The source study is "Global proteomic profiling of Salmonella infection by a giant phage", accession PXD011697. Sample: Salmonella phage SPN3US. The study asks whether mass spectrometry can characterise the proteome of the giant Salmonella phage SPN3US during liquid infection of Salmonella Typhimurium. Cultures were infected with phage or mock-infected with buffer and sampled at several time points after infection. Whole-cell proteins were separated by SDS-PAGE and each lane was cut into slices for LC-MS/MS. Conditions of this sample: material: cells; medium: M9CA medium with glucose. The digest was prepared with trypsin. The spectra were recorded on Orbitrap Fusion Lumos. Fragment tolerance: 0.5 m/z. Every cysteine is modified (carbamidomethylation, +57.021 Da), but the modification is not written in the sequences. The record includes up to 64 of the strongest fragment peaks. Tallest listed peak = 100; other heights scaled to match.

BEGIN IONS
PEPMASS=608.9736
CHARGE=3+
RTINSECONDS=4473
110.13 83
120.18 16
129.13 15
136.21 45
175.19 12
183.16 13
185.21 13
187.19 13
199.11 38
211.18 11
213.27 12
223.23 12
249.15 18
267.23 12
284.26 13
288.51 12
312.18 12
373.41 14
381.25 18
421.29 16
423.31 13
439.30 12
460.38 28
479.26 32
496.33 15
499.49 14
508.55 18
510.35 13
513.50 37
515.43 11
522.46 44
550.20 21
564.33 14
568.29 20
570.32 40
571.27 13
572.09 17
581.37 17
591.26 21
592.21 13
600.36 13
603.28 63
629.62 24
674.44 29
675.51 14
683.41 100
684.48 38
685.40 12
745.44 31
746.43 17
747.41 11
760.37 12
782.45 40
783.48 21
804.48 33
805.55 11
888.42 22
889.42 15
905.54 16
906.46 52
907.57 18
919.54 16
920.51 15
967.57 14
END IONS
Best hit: EGDHEPLQHVIFFTR
Probability correct: 0.99
PTMs: none; Monoisotopic mass: 1823.8955 Da; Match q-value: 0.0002; Organism: Salmonella phage; Observed mass: 1823.899 Da
Peak identities: immonium H (110.13), immonium F (120.18), y1 (175.19), b2 (187.19), y3 (423.31), b4 (439.30), y7^2 (460.38), b9^2 (522.46), b5-18 (550.20), b5 (568.29), y4 (570.32), y4 isotope (571.27), precursor-18^3 (603.28), y10^2 (629.62), y5 (683.41), y5 isotope (684.48), b7-18 (760.37), y6 (782.45), y6 isotope (783.48), b8-18 (888.42), b8-18 isotope (889.42), b8 (906.46), b8 isotope (907.57), y7 (919.54)